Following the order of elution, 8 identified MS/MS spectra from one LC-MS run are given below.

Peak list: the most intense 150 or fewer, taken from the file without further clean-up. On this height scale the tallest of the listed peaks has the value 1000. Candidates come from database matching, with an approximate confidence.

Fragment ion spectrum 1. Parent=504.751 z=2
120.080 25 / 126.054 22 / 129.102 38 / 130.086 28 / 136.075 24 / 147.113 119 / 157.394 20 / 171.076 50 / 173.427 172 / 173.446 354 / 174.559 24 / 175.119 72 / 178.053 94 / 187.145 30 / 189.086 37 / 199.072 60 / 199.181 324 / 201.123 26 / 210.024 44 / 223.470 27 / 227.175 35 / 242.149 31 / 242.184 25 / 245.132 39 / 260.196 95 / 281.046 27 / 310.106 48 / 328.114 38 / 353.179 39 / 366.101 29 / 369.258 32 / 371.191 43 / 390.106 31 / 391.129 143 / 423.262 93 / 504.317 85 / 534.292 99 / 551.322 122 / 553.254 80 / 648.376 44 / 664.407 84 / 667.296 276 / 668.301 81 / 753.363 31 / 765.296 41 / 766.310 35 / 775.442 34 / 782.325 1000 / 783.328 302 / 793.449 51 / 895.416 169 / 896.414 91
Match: LIDNC[+57.0215]AFR, probability 0.99
Modifications: carbamidomethylation on C5
Calculated monoisotopic mass: 1007.4859 Da
Explained intensity: 51%
Organism: Mus musculus
Identified fragments: {"175.119": "y1 +R", "553.254": "y4 +C[+57.0215]AF", "667.296": "y5 +N", "782.325": "y6 +D", "895.416": "y7 +I", "227.175": "b2 +LI", "765.296": "y6-NH3", "199.181": "a2", "390.106": "internal DNC[+57.0215]", "120.080": "Imm-F", "668.301": "y5 isotope", "783.328": "y6 isotope", "896.414": "y7 isotope"}

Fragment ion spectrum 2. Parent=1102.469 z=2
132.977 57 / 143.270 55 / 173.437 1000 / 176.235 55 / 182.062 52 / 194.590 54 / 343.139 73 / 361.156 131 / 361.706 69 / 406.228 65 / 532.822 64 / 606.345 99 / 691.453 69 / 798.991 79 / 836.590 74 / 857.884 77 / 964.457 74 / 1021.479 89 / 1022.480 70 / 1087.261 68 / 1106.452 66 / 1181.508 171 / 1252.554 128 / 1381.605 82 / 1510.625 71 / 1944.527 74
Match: GFSSVSEEEAC[+57.0215]GGDADSLSTAK, probability 0.90
Modifications: carbamidomethylation on C11
Calculated monoisotopic mass: 2202.9223 Da
Explained intensity: 33%
Organism: Mus musculus
Identified fragments: {"406.228": "y4", "606.345": "y6 +SL", "964.457": "y10", "1021.479": "y11 +G", "1181.508": "y12 +C[+57.0215]", "1252.554": "y13 +A", "1381.605": "y14 +E", "1510.625": "y15 +E", "361.156": "b4-H2O", "1022.480": "y11 isotope"}

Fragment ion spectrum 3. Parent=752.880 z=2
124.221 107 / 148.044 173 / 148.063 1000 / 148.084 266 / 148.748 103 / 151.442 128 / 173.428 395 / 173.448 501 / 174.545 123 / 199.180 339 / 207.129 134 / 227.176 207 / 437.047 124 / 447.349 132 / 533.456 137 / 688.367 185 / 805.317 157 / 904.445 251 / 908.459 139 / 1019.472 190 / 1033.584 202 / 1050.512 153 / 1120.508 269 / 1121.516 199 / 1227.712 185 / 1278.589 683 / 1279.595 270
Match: ILSATDTDDLEVGR, probability 0.90
Modifications: none
Calculated monoisotopic mass: 1503.7417 Da
Explained intensity: 38%
Organism: Mus musculus
Identified fragments: {"688.367": "y6", "904.445": "y8 +TD", "1019.472": "y9 +D", "1120.508": "y10 +T", "1278.589": "y12 +SA", "227.176": "b2 +IL", "199.180": "a2", "1121.516": "y10 isotope", "1279.595": "y12 isotope"}

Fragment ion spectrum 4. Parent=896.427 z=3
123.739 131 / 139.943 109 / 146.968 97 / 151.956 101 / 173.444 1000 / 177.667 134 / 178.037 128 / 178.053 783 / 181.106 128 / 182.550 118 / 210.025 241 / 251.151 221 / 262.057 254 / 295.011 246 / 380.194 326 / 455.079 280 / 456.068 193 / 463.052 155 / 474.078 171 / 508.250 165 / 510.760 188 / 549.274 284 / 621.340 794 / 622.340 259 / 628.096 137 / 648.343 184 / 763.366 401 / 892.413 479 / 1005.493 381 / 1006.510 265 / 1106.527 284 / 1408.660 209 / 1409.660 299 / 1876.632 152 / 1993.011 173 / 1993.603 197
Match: LHELQPSSQC[+57.0215]VSSQTLEDVC[+57.0215]ELK, probability 0.99
Modifications: carbamidomethylation on C10 and carbamidomethylation on C20
Calculated monoisotopic mass: 2686.2578 Da
Explained intensity: 46%
Organism: Mus musculus
Identified fragments: {"549.274": "y4", "648.343": "y5 +V", "763.366": "y6 +D", "892.413": "y7 +E", "1005.493": "y8 +L", "1106.527": "y9 +T", "1408.660": "y12 +SSQ", "251.151": "b2 +LH", "380.194": "b3 +E", "621.340": "b5 +LQ", "510.760": "b9++", "508.250": "internal HELQ", "622.340": "b5 isotope", "1409.660": "y12 isotope"}

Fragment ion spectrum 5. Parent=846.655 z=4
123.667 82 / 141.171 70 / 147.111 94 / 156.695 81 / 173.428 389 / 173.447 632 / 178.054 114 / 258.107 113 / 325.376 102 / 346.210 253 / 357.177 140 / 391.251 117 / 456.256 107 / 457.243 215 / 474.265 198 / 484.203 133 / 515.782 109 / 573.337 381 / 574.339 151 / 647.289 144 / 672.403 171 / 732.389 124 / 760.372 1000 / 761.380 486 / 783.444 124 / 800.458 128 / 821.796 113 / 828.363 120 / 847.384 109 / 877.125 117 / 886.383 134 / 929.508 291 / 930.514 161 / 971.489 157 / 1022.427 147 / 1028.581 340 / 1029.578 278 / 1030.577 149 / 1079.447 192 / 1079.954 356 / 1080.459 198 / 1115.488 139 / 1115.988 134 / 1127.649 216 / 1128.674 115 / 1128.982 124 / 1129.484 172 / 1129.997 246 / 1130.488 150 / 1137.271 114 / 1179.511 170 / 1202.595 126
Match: HDHLSGIPEEQEGPEDSEGNVVVEQVVQAQK, probability 0.90
Modifications: none
Calculated monoisotopic mass: 3382.5913 Da
Explained intensity: 64%
Organism: Mus musculus
Identified fragments: {"147.111": "y1 +K", "346.210": "y3 +AQ", "474.265": "y4 +Q", "573.337": "y5 +V", "672.403": "y6 +V", "800.458": "y7 +Q", "929.508": "y8 +E", "1028.581": "y9 +V", "1127.649": "y10 +V", "647.289": "b6", "760.372": "b7 +I", "828.363": "b15++", "1022.427": "b19++", "1079.447": "b20++ +N", "1128.982": "b21++ +V", "457.243": "y4-NH3", "783.444": "y7-NH3", "456.256": "y8-H2O++", "258.107": "internal EQ", "357.177": "internal VEQ", "484.203": "internal PEEQ", "574.339": "y5 isotope", "761.380": "b7 isotope", "930.514": "y8 isotope", "1029.578": "y9 isotope", "1030.577": "y9 2nd isotope", "1079.954": "b20++ isotope", "1080.459": "b20++ 2nd isotope", "1129.484": "b21++ isotope"}

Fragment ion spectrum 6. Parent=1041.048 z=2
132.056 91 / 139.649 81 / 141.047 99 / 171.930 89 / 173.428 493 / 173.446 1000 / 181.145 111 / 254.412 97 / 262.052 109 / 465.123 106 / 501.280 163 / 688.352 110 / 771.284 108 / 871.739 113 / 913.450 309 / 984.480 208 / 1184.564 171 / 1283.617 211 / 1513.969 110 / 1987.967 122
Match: LLNTGISVVEAAPEGEPGATR, probability 0.90
Modifications: none
Calculated monoisotopic mass: 2080.0800 Da
Explained intensity: 27%
Organism: Mus musculus
Identified fragments: {"501.280": "y5", "913.450": "y9", "984.480": "y10 +A", "1184.564": "y12 +EA", "1283.617": "y13 +V"}

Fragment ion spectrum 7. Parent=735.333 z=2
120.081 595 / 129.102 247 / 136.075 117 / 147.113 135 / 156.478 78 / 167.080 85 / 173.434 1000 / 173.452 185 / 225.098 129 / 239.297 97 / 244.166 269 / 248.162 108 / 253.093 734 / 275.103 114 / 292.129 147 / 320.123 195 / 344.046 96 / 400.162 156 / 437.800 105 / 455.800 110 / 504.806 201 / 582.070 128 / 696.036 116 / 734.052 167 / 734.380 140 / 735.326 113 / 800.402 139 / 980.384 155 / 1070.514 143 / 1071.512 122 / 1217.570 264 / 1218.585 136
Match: DHFC[+57.0215]LC[+57.0215]FLETK, probability 0.99
Modifications: carbamidomethylation on C4 and carbamidomethylation on C6
Calculated monoisotopic mass: 1468.6479 Da
Explained intensity: 43%
Organism: Mus musculus
Identified fragments: {"147.113": "y1 +K", "248.162": "y2 +T", "1070.514": "y8", "1217.570": "y9 +F", "253.093": "b2 +DH", "400.162": "b3 +F", "980.384": "b7", "129.102": "y1-H2O", "225.098": "a2", "120.081": "Imm-F", "1071.512": "y8 isotope"}

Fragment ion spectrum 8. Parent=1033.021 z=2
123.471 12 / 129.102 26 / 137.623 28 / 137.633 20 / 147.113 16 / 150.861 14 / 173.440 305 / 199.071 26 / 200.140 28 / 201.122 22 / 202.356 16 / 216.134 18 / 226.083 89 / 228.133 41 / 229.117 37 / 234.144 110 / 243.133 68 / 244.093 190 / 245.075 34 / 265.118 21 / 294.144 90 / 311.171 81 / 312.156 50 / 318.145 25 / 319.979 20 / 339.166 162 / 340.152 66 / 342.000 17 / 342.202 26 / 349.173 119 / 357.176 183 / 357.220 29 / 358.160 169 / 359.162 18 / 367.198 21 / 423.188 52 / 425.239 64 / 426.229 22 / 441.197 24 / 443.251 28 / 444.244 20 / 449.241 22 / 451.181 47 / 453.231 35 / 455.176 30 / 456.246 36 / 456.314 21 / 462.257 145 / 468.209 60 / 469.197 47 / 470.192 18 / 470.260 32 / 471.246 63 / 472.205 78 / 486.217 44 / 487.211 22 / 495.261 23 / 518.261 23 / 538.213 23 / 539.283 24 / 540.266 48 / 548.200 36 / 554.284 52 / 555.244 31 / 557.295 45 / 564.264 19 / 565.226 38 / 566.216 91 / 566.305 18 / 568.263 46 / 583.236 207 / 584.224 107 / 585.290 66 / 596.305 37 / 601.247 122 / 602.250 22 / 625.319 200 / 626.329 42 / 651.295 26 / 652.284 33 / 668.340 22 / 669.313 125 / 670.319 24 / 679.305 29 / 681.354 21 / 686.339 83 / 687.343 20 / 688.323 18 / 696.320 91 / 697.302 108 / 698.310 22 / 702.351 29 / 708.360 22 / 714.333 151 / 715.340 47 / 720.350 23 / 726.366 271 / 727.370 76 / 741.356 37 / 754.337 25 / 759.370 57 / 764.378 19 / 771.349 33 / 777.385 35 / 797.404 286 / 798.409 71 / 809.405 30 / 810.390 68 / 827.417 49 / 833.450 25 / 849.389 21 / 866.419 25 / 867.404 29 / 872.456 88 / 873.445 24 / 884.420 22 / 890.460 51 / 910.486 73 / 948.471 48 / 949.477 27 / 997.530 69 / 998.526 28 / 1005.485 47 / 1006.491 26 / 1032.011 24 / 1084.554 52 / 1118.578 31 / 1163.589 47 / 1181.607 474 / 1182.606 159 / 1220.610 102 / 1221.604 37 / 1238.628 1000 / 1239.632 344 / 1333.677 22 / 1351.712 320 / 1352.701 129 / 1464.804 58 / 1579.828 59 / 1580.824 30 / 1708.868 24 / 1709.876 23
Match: ENLEDLLGPSSIATYLDSK, probability 0.99
Modifications: none
Calculated monoisotopic mass: 2064.0263 Da
Explained intensity: 71%
Organism: Mus musculus
Identified fragments: {"147.113": "y1 +K", "234.144": "y2 +S", "349.173": "y3 +D", "462.257": "y4 +L", "625.319": "y5 +Y", "726.366": "y6 +T", "797.404": "y7 +A", "910.486": "y8 +I", "997.530": "y9 +S", "1084.554": "y10 +S", "1181.607": "y11 +P", "1238.628": "y12 +G", "1351.712": "y13 +L", "1464.804": "y14 +L", "1579.828": "y15 +D", "1708.868": "y16 +E", "244.093": "b2 +EN", "357.176": "b3 +L", "486.217": "b4 +E", "601.247": "b5 +D", "714.333": "b6 +L", "827.417": "b7 +L", "129.102": "y1-H2O", "216.134": "y2-H2O", "444.244": "y4-H2O", "708.360": "y6-H2O", "1163.589": "y11-H2O", "1220.610": "y12-H2O", "226.083": "b2-H2O", "339.166": "b3-H2O", "340.152": "b3-NH3", "468.209": "b4-H2O", "469.197": "b4-NH3", "583.236": "b5-H2O", "584.224": "b5-NH3", "696.320": "b6-H2O", "697.302": "b6-NH3", "809.405": "b7-H2O", "810.390": "b7-NH3", "866.419": "b8-H2O", "867.404": "b8-NH3", "686.339": "a6", "200.140": "internal NL-CO", "201.122": "internal SI", "228.133": "internal NL", "229.117": "internal DL", "243.133": "internal LE", "245.075": "internal ED", "265.118": "internal TY", "342.202": "internal DLL", "358.160": "internal LED", "449.241": "internal IATY", "456.246": "internal PSSIA", "471.246": "internal LEDL", "472.205": "internal NLED", "557.295": "internal PSSIAT", "359.162": "internal LED isotope", "602.250": "b5 isotope", "687.343": "a6 isotope", "698.310": "b6-NH3 isotope", "715.340": "b6 isotope", "727.370": "y6 isotope", "798.409": "y7 isotope", "998.526": "y9 isotope", "1182.606": "y11 isotope", "1221.604": "y12-H2O isotope", "1239.632": "y12 isotope", "1580.824": "y15 isotope", "1709.876": "y16 isotope"}

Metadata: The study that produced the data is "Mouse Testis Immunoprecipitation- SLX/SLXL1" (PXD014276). Species of origin: Mus musculus. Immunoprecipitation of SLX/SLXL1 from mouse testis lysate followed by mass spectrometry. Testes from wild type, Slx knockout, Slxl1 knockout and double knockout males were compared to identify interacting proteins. Proteins were digested with trypsin. MS/MS fragmentation: HCD.